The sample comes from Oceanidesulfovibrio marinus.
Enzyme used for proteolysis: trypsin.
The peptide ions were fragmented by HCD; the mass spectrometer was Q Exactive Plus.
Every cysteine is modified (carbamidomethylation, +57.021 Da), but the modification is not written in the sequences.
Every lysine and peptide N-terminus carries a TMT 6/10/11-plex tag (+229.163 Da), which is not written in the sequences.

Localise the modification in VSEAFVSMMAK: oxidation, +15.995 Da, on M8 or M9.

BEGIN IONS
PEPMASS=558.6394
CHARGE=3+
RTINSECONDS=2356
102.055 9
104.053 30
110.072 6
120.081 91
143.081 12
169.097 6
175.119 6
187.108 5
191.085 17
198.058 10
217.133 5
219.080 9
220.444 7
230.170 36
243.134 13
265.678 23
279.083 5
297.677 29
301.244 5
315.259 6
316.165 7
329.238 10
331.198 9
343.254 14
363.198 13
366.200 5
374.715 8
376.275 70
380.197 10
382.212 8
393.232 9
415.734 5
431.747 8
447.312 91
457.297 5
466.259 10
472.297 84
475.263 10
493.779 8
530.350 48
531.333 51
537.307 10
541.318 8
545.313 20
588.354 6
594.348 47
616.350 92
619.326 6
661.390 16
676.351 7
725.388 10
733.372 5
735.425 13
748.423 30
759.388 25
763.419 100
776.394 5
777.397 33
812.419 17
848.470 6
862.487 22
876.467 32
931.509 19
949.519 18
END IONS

Localized to M9: VSEAFVSMM(ox)AK. Compatible with y3++ at 297.677 and y3 at 594.348: M9. Not compatible: M8.

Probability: 98%
Matched peaks: b5 at 763.419 | b4 at 616.350 | Imm-F at 120.081 | y2 at 447.312 | y1 at 376.275 | y3-CH4SO at 530.350 | y3 at 594.348 | whole tag at 230.170 | Imm-M at 104.053 | y5-CH4SO at 748.423 | y3++ at 297.677 | y3-CH4SO++ at 265.678 | b6 at 862.487 | b3 at 545.313 | b7-H2O at 931.509 | b7 at 949.519 | int. SM-CO at 191.085 | y5 at 812.419 | y4-CH4SO at 661.390 | y4++ at 363.198 | a5 at 735.425 | y4 at 725.388 | prec-CH4SO+++ at 537.307 | b1 at 329.238 | Imm-E at 102.055 | y4-CH4SO++ at 331.198 | int. SM at 219.080 | a4 at 588.354 | int. VS-H2O at 169.097 | int. VS at 187.108 | int. MM(ox) at 279.083 | a1 at 301.244